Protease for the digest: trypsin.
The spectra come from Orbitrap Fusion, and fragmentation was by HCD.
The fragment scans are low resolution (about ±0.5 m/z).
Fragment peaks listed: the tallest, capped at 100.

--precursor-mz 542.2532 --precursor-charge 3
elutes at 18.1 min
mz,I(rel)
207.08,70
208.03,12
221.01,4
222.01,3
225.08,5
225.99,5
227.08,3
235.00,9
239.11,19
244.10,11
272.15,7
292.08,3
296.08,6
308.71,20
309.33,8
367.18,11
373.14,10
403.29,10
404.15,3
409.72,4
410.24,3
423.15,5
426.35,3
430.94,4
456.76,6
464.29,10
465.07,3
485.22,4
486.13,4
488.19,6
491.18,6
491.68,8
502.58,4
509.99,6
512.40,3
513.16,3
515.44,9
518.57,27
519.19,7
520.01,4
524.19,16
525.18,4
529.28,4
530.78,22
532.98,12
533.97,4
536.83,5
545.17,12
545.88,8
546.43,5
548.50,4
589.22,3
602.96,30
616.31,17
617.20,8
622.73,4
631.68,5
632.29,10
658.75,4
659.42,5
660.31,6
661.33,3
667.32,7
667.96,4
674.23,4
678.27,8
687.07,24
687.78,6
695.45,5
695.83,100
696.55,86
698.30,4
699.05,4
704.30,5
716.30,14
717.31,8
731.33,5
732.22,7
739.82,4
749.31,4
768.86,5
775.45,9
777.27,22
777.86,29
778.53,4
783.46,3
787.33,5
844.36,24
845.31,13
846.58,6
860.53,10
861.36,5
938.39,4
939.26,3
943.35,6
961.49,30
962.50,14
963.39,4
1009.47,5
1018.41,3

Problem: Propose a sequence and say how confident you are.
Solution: AYGEDKTEDSRPEK [0.99]

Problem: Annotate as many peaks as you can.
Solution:
mz,ion
207.08,a2
235.00,b2
292.08,b3
308.71,y5(2+)
373.14,y3
403.29,b4-H2O
404.15,b4-H2O M+1
464.29,y12(3+)
529.28,y4
545.17,y9(2+)
602.96,y10(2+)
616.31,y5
617.20,y5 M+1
687.07,y12-H2O(2+)
695.83,y12(2+)
777.27,y13(2+)
860.53,y7
861.36,y7 M+1
961.49,y8
962.50,y8 M+1
1009.47,b9

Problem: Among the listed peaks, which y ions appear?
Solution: y3, y4, y5, y7, y8, y9, y10, y12 and y13.

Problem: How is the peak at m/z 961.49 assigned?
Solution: m/z 961.49 = y8; the last 8 residues (TEDSRPEK), charge 1+.